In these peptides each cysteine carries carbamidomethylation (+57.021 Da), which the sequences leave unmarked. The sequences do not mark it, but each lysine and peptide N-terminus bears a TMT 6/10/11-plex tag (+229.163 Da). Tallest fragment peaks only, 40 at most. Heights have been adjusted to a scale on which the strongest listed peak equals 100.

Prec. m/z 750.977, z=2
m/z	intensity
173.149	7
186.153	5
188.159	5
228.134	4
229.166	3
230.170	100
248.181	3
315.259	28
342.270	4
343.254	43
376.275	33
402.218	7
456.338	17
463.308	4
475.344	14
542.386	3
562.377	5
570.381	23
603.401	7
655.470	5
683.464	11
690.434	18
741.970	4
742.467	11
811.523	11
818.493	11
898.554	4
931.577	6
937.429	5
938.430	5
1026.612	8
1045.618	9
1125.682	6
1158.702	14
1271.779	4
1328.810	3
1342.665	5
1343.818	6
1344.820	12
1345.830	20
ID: ILNLQSQVK
Confidence: 0.99
Modified residues: only the fixed ones; Chemical formula: C62[13C]8H123N15[15N]2O18; Monoisotopic mass: 1499.9441 Da; Intensity explained: 79%; Bond coverage: 8 of 8; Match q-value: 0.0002; Neutral mass: 1499.939 Da; Order not fixed by the main ion series: none
Annotated peaks:
m/z 228.134: int. LN
m/z 230.170: tag ion
m/z 315.259: a1
m/z 343.254: b1
m/z 376.275: y1
m/z 456.338: b2
m/z 475.344: y2
m/z 542.386: a3
m/z 570.381: b3
m/z 603.401: y3
m/z 655.470: a4
m/z 683.464: b4
m/z 690.434: y4
m/z 741.970: parent-H2O++
m/z 742.467: parent-NH3++
m/z 811.523: b5
m/z 818.493: y5
m/z 898.554: b6
m/z 931.577: y6
m/z 1026.612: b7
m/z 1045.618: y7
m/z 1125.682: b8
m/z 1158.702: y8

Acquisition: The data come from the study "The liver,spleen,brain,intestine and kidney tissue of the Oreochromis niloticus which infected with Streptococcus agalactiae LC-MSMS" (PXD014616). The sample was sourced from Oreochromis niloticus niloticus. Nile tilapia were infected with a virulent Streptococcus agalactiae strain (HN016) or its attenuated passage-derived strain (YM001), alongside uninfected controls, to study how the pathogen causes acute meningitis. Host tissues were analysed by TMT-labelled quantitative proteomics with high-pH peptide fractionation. Recorded for this sample: fraction: 10. Proteolytic enzyme: trypsin. MS2 spectra: HCD, acquired on Q Exactive.